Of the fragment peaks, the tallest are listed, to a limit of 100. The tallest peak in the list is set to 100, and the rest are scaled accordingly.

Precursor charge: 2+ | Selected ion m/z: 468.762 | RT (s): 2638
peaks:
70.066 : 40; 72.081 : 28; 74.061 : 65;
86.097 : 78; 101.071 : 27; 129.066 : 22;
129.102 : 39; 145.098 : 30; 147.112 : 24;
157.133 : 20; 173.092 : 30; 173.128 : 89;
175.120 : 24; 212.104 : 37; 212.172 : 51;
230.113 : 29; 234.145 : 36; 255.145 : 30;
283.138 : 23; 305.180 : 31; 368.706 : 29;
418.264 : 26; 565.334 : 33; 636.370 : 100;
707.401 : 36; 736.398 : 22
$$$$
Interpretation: GATAAFLASK
Probability: 0.99
PTMs: none | Calculated monoisotopic mass: 935.5076 Da | Intensity explained: 67% | Bonds covered: 8 of 9 | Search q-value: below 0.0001 | Stretches of unproven order: G1-A2
What each peak is:
147.112 y1
234.145 y2
305.180 y3
418.264 y4
565.334 y5
636.370 y6
707.401 y7
129.066 b2
230.113 b3
129.102 y1-H2O
212.104 b3-H2O
283.138 b4-H2O
101.071 a2
145.098 internal AT-CO
173.092 internal AT
74.061 T immonium
86.097 L/I immonium

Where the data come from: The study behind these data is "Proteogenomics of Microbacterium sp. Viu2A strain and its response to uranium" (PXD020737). Sample species: Microbacterium sp. Experimental condition: strain: Viu2A. Protease: trypsin. Recorded on Q Exactive HF.